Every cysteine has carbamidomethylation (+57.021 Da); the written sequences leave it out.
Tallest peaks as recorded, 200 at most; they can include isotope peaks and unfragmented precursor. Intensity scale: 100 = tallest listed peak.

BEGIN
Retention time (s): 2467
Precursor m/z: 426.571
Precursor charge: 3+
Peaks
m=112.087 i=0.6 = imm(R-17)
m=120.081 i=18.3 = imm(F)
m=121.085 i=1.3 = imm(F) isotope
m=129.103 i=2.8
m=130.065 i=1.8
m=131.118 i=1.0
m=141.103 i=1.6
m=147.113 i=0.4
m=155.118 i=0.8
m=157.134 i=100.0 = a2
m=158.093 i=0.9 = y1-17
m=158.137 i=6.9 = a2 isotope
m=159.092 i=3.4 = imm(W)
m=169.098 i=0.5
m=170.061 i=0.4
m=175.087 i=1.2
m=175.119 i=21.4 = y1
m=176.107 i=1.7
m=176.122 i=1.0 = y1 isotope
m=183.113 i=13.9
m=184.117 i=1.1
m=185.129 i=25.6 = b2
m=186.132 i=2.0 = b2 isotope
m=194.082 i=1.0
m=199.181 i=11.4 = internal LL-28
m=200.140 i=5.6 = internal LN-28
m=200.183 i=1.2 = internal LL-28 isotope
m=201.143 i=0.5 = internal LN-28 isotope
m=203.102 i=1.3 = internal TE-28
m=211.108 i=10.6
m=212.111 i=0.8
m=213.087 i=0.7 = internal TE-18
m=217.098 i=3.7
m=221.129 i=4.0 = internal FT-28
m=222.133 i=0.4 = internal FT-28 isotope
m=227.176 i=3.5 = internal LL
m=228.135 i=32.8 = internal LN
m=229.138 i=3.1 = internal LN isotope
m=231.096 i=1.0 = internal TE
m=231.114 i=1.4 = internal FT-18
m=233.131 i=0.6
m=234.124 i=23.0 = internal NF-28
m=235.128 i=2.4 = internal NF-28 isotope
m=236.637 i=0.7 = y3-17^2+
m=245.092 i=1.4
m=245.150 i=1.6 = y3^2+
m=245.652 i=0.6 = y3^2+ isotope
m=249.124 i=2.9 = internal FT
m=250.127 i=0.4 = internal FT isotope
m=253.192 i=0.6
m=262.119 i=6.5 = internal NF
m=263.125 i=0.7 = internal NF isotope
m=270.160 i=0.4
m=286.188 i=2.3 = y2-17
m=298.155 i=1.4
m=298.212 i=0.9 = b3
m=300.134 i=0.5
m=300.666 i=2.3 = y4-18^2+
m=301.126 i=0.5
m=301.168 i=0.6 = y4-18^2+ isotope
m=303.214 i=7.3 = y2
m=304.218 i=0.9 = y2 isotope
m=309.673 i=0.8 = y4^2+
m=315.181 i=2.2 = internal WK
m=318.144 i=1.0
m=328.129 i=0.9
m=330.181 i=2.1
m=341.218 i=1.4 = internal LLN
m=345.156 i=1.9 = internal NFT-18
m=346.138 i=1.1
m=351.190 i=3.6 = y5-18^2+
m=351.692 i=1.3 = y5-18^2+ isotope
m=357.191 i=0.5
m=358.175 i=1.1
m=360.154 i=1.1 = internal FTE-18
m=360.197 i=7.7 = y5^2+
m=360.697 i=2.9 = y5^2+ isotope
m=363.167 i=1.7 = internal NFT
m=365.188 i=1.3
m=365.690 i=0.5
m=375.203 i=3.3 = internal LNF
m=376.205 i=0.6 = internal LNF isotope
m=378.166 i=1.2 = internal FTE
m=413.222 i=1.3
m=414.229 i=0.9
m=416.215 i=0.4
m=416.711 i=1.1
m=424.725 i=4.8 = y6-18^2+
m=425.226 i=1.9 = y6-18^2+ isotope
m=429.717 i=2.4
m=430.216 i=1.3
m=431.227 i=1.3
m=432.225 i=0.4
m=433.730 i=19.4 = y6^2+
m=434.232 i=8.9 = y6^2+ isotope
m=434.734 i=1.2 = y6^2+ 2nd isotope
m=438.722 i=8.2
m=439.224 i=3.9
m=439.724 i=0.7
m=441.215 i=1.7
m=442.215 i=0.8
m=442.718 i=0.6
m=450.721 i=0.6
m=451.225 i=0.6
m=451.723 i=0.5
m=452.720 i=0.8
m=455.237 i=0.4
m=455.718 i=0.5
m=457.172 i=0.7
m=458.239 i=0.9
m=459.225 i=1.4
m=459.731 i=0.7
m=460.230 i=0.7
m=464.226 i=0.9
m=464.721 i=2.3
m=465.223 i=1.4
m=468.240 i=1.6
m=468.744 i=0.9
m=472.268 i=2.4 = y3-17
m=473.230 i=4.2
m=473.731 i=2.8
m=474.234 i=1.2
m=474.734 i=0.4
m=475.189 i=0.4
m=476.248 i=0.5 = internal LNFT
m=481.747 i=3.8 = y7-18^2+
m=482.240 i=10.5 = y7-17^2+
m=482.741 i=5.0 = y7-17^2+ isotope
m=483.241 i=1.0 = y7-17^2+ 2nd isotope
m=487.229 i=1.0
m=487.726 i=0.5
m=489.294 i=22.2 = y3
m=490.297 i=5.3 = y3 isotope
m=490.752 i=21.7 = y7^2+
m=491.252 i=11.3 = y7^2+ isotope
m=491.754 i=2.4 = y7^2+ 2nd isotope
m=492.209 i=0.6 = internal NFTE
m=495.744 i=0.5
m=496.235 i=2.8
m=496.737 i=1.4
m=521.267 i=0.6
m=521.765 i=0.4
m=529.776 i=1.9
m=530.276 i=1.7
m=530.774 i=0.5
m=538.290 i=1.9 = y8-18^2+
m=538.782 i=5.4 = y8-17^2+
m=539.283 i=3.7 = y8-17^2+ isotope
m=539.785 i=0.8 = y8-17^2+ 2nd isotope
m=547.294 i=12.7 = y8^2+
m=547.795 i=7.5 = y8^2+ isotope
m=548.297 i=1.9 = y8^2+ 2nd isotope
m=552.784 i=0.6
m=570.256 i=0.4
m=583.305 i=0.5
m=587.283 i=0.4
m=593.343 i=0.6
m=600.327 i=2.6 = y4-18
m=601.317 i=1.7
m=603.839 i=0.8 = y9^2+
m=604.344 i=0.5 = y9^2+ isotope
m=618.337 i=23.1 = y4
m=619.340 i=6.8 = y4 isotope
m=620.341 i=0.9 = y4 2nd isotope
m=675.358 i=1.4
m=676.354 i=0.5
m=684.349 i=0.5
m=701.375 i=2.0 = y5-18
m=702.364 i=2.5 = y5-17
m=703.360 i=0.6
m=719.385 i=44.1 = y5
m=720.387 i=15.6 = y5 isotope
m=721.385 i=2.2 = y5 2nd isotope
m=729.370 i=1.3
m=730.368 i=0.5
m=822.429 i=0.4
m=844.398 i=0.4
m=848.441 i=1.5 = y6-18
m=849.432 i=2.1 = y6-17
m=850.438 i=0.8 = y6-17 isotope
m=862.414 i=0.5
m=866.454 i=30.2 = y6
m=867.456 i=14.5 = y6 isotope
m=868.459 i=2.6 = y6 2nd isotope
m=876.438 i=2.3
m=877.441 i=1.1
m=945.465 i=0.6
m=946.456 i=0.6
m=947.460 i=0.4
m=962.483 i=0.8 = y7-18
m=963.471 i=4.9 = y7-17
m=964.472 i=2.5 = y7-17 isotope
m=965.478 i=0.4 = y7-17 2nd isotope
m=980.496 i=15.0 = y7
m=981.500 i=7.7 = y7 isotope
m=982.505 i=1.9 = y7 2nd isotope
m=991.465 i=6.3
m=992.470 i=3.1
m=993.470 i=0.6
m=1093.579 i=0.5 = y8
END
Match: ALLNFTEWKR
Confidence: firm
PTMs: none
Molecular formula: C60H92N16O15
Matched intensity: 83%
Backbone bonds with an ion: 9 of 9
Precursor neutral mass: 1276.691 Da

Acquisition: The sample: run type: standard. The spectra were recorded with HCD fragmentation. These are synthetic peptides, not a digest.